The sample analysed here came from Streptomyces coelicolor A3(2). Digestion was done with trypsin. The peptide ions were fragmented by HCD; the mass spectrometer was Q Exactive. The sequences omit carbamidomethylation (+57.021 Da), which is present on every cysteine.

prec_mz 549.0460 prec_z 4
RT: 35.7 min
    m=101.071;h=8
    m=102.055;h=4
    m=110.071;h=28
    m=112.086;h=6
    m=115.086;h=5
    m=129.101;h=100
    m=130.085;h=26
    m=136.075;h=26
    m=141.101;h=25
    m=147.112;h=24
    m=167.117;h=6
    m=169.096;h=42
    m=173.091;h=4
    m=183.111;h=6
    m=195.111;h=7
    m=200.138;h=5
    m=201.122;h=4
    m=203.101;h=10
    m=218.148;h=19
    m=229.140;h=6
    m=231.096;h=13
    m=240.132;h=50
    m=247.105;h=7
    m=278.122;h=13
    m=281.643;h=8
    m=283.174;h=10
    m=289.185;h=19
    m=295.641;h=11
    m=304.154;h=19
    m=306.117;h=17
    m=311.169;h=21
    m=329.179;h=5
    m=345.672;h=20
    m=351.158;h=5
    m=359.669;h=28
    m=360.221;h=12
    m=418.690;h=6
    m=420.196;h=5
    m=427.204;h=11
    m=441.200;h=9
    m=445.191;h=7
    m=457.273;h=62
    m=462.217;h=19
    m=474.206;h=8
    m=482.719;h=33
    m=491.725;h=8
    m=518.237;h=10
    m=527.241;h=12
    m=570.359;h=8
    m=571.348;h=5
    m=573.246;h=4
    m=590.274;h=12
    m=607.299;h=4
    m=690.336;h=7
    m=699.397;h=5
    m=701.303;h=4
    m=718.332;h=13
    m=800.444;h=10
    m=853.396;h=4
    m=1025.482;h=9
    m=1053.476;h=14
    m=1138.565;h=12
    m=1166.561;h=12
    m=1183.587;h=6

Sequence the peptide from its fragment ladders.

Given a precursor m/z of 549.0460 and a charge of 4+, the neutral mass equals 2192.155 Da.

The y-ion series, read from the C-terminus, with a start of 19.018 (water plus a proton):
y1 147.112: +128.094 = K
y2 218.148: +71.036 = A
y3 289.185: +71.037 = A
y4 360.221: +71.036 = A
y5 457.273: +97.052 = P
y6 570.359: +113.086 = L/I
y7 699.397: +129.038 = E
y8 800.444: +101.047 = T
What is left from the last y ion to MH+: 1392.72 = a stretch that the mass alone does not identify

b series from the N-terminal end, starting value H+ (1.007):
b? 306.117: +305.110 = a stretch that the mass alone does not identify
b? 462.217: +156.100 = R
b? 590.274: +128.057 = Q
b? 718.332: +128.058 = Q
b? 1053.476: +335.144 = a stretch that the mass alone does not identify
b? 1166.561: +113.085 = L/I

Across the two ladders, b 1166.561 to the complement of y 800.444: 227.16 = a gap consistent with K + V

So far the sequence reads [gap 305.110]RQQ[gap 335.144]L[gap 227.16]TELPAAAK, with masses in place of the unread parts. L = Leu or Ile.

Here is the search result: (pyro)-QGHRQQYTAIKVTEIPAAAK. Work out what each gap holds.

(pyro)-QGH accounts for the 305.110 gap (calc. 305.112).
YTA accounts for the 335.144 gap (calc. 335.148).
KV accounts for the 227.16 gap (calc. 227.163).
Its calculated mass is 2192.170 Da, and the precursor gives 2192.155.

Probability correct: 99%
Ions assigned: y1 at 147.11, y2 at 218.15, y3 at 289.19, y4 at 360.22, y5 at 457.27, y5++ at 229.14, y6 at 570.36, y7 at 699.40, y8 at 800.44, b3 at 306.12, b4 at 462.22, b5 at 590.27, b5++ at 295.64, b6 at 718.33, b6++ at 359.67, b7++ at 441.20, b8++ at 491.73, b9 at 1053.48, b9++ at 527.24, b10 at 1166.56, y1-H2O at 129.10, y1-NH3 at 130.09, y2-H2O at 200.14, y2-NH3 at 201.12, b4-NH3 at 445.19, b5-NH3 at 573.25, b6-NH3 at 701.30, b6-NH3++ at 351.16, b8-H2O++ at 482.72, b9-H2O++ at 518.24, a3 at 278.12, a6 at 690.34, a9 at 1025.48, a10 at 1138.57, internal-PA-CO at 141.10, internal-PA at 169.10, internal-TA at 173.09, internal-TE-CO at 203.10, internal-TE at 231.10, internal-PAA at 240.13, internal-PAAA at 311.17, Q immonium at 101.07, E immonium at 102.06, H immonium at 110.07, R-NH3 immonium at 112.09, Y immonium at 136.08